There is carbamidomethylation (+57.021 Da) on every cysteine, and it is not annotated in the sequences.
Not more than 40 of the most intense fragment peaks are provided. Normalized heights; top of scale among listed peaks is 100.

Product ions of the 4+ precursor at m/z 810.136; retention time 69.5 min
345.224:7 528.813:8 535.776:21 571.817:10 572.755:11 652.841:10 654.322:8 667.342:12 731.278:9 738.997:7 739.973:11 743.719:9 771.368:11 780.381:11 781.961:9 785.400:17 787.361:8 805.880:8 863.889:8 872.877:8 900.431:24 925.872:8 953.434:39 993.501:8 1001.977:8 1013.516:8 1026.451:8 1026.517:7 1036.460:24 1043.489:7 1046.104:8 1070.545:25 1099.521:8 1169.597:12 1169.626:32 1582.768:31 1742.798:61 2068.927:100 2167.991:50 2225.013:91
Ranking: none found
Measured neutral mass: 3236.515 Da

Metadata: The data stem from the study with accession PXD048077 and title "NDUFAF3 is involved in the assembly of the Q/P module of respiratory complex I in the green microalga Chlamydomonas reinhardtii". Material from Chlamydomonas reinhardtii was analysed. Proteolytic enzyme: trypsin. The instrument was Q Exactive.